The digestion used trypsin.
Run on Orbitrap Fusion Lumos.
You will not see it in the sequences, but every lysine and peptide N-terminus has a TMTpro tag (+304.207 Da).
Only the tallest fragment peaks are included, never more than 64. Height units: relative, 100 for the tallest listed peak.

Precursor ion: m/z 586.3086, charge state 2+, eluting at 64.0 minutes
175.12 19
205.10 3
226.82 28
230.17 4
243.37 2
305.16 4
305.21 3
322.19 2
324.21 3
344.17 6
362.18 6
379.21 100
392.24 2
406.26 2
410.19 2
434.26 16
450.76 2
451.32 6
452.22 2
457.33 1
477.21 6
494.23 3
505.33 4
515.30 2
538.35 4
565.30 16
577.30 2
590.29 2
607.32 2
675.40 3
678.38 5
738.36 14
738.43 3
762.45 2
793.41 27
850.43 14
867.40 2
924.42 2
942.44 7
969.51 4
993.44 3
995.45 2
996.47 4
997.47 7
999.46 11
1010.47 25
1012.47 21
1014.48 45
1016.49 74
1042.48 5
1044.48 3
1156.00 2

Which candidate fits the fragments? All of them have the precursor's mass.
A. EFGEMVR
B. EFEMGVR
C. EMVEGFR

Answer: C, EMVEGFR. Matching b and y ions: 3 for A, 3 for B and 9 for C.

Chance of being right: 95%
Annotated peaks: 175.12 = y1, 205.10 = int(GF), 305.16 = y2-NH3, 305.21 = whole tag, 322.19 = y2, 362.18 = y3-NH3, 379.21 = y3, 406.26 = a1, 434.26 = b1, 565.30 = b2, 577.30 = precursor-H2O^2, 590.29 = y5-NH3, 607.32 = y5, 738.36 = y6, 793.41 = b4, 850.43 = b5